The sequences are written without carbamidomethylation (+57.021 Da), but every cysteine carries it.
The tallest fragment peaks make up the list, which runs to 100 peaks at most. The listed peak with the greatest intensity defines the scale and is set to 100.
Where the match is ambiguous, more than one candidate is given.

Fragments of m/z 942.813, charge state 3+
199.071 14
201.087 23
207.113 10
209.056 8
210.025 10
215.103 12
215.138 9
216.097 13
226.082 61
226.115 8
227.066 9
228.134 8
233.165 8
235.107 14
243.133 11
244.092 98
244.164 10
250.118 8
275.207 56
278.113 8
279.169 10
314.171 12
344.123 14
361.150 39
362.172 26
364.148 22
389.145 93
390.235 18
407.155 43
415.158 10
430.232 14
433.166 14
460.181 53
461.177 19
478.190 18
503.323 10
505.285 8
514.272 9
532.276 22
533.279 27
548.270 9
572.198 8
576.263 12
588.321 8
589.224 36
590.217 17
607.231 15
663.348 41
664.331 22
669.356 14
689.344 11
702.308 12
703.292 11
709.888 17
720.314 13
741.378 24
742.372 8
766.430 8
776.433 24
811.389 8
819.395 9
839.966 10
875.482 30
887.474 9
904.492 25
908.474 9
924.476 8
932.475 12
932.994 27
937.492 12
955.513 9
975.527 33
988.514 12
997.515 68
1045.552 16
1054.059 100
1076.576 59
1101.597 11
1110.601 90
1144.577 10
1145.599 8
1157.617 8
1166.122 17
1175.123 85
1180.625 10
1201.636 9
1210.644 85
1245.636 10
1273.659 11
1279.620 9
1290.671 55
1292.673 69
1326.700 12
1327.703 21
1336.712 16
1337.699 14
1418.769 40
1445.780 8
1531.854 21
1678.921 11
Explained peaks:
- 275.207: y2 +KK
- 390.235: y3 +D
- 503.323: y4 +I
- 663.348: y5 +C
- 776.433: y6 +I
- 904.492: y7 +Q
- 975.527: y8 +A
- 1076.576: y9 +T
- 588.321: y10^2+ +V
- 1290.671: y11 +N[Deamidated]
- 1418.769: y12 +K
- 709.888: y12^2+
- 1531.854: y13 +L
- 766.430: y13^2+
- 1678.921: y14 +F
- 839.966: y14^2+
- 875.482: y15^2+ +A
- 932.994: y16^2+ +D
- 997.515: y17^2+ +E
- 1054.059: y18^2+ +L
- 1110.601: y19^2+ +L
- 1175.123: y20^2+ +E
- 1210.644: y21^2+ +A
- 244.092: b2 +EN
- 407.155: b3 +Y
- 478.190: b4 +A
- 607.231: b5 +E
- 720.314: b6 +L
- 924.476: y16-NH3^2+
- 988.514: y17-H2O^2+
- 1045.552: y18-NH3^2+
- 1101.597: y19-H2O^2+
- 1166.122: y20-H2O^2+
- 1201.636: y21-H2O^2+
- 226.082: b2-H2O
- 227.066: b2-NH3
- 389.145: b3-H2O
- 460.181: b4-H2O
- 589.224: b5-H2O
- 702.308: b6-H2O
- 703.292: b6-NH3
- 216.097: a2
- 201.087: int AE
- 207.113: int YA-CO
- 215.103: int N[Deamidated]V
- 215.138: int EL-CO
- 235.107: int YA
- 243.133: int EL
- 250.118: int NY-CO
- 278.113: int NY
- 314.171: int AEL
- 364.148: int YAE
Ranking:
- ENYAELLEDAFLKN[Deamidated]VTAQICIDKK: confident
Calculated mass: 2825.4157 Da | From protein: Collagen alpha-1(VI) chain (COL6A1, P12109) | Residues: 791-814 | Organism: Homo sapiens | Precursor neutral mass: 2825.417 Da

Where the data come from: The sample comes from Homo sapiens. Recorded for this sample: material: lung tissue; clinical group: lung adenocarcinoma tumor; method: nanoLC-MS/MS, Q Exactive Plus, data-dependent, label-free. The peptides result from digestion with trypsin. Ions fragmented via HCD.